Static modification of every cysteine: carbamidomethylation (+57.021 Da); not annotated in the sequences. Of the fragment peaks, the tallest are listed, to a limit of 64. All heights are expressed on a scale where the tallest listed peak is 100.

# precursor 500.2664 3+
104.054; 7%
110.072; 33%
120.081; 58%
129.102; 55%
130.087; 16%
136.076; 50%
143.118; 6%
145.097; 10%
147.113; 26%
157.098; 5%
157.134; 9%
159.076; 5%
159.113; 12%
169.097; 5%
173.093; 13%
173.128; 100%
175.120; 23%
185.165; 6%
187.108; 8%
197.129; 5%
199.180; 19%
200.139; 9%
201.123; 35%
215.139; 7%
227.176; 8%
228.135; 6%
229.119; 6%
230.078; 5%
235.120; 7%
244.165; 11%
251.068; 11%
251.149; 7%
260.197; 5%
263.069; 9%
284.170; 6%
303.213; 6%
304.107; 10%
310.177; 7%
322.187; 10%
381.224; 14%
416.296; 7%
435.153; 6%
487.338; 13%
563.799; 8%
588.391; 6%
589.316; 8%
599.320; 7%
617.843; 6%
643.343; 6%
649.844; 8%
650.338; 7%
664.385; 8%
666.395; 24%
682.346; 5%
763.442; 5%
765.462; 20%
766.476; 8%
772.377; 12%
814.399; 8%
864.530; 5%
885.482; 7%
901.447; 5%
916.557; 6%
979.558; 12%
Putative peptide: QAATIEQRDLEPK
P(correct): 80%
Could also be: none
Peak labels: 147.113 y1; 244.165 y2; 187.108 y3++; 885.482 y7; 563.799 b10++; 129.102 y1-H2O; 130.087 y1-NH3

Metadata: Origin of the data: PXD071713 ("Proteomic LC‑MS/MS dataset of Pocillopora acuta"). The analysed material came from Pocillopora acuta. Experimental condition: material: whole larvae (pool of 10); time: planula larva. Proteolysis: trypsin. The measurements used Q Exactive HF as the mass spectrometer and HCD for fragmentation.